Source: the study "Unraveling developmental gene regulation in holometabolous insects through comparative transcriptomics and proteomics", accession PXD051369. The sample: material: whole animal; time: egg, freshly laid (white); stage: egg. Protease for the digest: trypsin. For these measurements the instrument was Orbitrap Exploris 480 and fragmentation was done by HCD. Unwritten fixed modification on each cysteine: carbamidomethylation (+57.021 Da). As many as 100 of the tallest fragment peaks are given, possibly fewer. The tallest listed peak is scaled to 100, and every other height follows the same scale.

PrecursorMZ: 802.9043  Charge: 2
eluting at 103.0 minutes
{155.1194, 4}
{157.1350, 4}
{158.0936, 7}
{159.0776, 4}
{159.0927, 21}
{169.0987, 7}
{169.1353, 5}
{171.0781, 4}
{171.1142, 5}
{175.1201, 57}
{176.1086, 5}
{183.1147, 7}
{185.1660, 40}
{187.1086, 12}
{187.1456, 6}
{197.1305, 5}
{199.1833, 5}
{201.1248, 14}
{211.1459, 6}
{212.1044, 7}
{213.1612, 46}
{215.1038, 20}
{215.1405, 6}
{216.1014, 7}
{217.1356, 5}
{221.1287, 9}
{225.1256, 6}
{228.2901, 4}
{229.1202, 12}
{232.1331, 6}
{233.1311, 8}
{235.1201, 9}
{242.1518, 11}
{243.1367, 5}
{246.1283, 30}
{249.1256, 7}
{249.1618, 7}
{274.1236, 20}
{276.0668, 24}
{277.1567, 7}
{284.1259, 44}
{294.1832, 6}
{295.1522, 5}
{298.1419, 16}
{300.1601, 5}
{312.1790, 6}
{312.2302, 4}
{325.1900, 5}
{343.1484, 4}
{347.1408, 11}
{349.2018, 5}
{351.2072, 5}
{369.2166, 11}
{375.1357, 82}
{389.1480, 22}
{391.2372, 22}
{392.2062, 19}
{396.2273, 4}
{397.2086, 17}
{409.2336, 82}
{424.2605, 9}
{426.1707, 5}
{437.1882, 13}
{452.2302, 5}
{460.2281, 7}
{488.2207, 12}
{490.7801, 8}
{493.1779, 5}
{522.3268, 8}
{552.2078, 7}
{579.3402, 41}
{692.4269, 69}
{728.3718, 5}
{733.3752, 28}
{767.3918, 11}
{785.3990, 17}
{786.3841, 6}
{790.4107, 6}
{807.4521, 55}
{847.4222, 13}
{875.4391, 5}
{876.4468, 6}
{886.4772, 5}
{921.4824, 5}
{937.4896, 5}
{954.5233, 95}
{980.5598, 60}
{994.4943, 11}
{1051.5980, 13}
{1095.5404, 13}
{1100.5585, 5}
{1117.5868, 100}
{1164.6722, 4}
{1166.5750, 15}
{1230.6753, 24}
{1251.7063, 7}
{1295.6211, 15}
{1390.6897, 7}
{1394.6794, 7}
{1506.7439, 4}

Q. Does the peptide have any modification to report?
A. No, there is none to report.

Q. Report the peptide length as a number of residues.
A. Its length is 13 residues.

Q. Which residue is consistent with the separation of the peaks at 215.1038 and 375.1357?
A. A gap of 160.0319 fits cysteine (C) with carbamidomethylation, residue mass 160.0306.

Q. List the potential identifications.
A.
1. VDCLYFDLGLPHR [near certain]

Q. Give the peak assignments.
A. y1 = 175.12; y2 = 312.18; y3 = 409.23; y5 = 579.34; y6 = 692.43; y7 = 807.45; y8 = 954.52; y9 = 1117.59; y10 = 1230.68; b2 = 215.10; b3 = 375.14; b4 = 488.22; y1-NH3 = 158.09; y2-NH3 = 295.15; y3-NH3 = 392.21; y8-NH3 = 937.49; y9-NH3 = 1100.56; a2 = 187.11; a3 = 347.14; a4 = 460.23; internal LG = 171.11; internal DL-CO = 201.12; internal LP = 211.15; internal DL = 229.12; internal PH = 235.12; internal CL-CO = 246.13; internal LY-CO = 249.16; internal CL = 274.12; internal DC = 276.07; internal LY = 277.16; internal YFD = 426.17; internal CLY = 437.19
Probably mixed in: AAVLSLAPPAVSPSLGR/2 at m/z 803.47, with b3 = 242.15; y10 = 980.56; y11 = 1051.60; y13 = 1251.71